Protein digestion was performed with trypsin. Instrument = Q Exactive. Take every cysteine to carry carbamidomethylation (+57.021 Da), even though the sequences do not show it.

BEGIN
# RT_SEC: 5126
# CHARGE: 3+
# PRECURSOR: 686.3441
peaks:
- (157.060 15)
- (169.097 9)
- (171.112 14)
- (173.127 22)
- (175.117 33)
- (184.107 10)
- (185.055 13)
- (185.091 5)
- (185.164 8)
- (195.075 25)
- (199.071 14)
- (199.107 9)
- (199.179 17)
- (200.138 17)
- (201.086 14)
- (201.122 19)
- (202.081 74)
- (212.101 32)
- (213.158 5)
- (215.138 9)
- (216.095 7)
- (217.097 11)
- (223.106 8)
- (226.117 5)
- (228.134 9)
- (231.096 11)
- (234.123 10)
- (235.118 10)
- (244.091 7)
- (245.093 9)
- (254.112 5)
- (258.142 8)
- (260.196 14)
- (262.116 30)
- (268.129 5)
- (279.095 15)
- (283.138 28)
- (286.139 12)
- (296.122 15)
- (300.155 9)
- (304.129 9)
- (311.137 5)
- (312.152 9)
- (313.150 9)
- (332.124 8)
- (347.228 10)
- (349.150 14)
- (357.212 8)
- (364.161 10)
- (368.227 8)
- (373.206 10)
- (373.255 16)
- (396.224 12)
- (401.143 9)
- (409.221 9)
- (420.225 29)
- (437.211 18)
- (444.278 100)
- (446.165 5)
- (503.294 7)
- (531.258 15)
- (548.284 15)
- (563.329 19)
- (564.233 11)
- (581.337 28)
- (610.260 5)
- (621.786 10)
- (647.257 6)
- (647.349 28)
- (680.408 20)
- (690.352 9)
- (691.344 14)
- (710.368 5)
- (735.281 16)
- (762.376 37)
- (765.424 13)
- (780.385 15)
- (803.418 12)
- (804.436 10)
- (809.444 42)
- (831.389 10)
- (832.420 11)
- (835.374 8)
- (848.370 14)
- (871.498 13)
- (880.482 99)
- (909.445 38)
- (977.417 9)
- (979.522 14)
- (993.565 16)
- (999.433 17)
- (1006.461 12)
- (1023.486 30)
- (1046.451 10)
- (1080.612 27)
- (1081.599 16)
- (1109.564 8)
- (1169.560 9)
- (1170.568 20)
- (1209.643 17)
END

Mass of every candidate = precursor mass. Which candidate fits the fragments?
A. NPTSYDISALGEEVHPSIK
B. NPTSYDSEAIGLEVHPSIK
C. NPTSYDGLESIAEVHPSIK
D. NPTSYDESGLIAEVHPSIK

C. Matched b and y ions: 8 for A, 8 for B, 15 for C and 10 for D.

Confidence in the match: 0.99
Assigned peaks: 260.196 -> y2+, 347.228 -> y3+, 444.278 -> y4+, 581.337 -> y5+, 680.408 -> y6+, 809.444 -> y7+, 880.482 -> y8+, 993.565 -> y9+, 1080.612 -> y10+, 1209.643 -> y11+, 212.101 -> b2+, 313.150 -> b3+, 735.281 -> b7+, 848.370 -> b8+, 977.417 -> b9+, 563.329 -> y5-H2O+, 396.224 -> y7-H2O++, 195.075 -> b2-NH3+, 296.122 -> b3-NH3+, 1046.451 -> b10-H2O+, 184.107 -> a2+, 268.129 -> internal PTS-H2O, 286.139 -> internal PTS, 300.155 -> internal GLE, 437.211 -> internal AEVH